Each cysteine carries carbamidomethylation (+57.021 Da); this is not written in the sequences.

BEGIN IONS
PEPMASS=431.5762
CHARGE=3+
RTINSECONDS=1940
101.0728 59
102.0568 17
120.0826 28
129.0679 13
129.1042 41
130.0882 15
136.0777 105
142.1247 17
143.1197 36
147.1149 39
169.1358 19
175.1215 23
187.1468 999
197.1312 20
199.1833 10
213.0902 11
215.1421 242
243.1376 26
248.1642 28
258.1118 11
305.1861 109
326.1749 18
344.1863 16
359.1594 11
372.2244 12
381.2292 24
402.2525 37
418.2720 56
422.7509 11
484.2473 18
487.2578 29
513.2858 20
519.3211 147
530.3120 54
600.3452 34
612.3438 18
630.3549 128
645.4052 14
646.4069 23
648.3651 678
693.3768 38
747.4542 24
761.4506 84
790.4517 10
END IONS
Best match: KTQEIYQNIR
ID confidence: 90%
Chemical formula: C56H93N17O18
Theoretical neutral mass: 1291.6884 Da
Precursor error: +14.2 ppm
Explained intensity: 12%
Bond coverage: 5 of 9
From protein: Septation ring formation regulator EzrA (ezrA, A0AAW9JUH8)
Position in protein: 145-154
Annotation: 136.08 imm(Y); 101.07 imm(Q); 530.31 y(4); 693.38 y(5); 402.25 y(3); 600.35 b(5); 487.26 b(4); 175.12 y(1); 513.29 y(4)-17; 102.06 imm(E)
Probable second peptide in the scan: TLETIGTK (2+, m/z 431.75): 147.11 y(1); 215.14 b(2); 248.16 y(2); 305.19 y(3); 344.19 b(3); 418.27 y(4); 519.32 y(5); 648.37 y(6); 761.45 y(7)

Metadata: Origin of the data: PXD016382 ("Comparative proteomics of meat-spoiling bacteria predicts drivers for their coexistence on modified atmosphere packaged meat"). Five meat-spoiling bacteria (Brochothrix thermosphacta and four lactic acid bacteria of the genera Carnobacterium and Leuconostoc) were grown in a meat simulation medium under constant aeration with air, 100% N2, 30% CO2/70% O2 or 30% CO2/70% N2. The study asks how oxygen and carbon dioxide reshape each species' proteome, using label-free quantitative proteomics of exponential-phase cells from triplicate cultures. Conditions of this sample: material: bacterial cells; medium: meat simulation medium; time: exponential growth phase. Protease: trypsin. For these measurements the instrument was Q Exactive HF-X and fragmentation was done by HCD.